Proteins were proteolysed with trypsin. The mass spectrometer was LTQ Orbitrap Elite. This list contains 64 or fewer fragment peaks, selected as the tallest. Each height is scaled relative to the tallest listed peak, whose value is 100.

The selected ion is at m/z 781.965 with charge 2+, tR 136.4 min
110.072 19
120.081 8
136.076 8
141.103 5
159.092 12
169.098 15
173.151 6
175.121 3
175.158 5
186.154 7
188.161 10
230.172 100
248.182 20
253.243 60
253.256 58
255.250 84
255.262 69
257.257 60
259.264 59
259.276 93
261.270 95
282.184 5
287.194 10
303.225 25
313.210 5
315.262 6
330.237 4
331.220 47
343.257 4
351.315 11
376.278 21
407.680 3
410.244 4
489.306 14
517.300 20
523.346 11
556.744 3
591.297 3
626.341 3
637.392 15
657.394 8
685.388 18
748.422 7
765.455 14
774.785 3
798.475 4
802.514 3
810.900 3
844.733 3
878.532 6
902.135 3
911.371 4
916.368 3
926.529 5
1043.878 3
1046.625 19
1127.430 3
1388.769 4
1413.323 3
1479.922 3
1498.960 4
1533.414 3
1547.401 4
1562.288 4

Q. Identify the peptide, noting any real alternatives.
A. {"[TMT6plex]-TWPAIQNFK[TMT6plex]": 0.99}

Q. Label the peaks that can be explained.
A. intact tag (230.17) | b1+ (331.22) | a1+ (303.23) | y1+ (376.28) | b2+ (517.30) | y7+ (1046.63) | b4+ (685.39) | y3+ (637.39) | y4+ (765.46) | a2+ (489.31) | Imm-W (159.09) | y2+ (523.35) | Imm-F (120.08) | a4+ (657.39) | y4-NH3+ (748.42) | y5+ (878.53) | internal PAI (282.18) | b6+ (926.53) | b5+ (798.48) | internal PAIQ (410.24)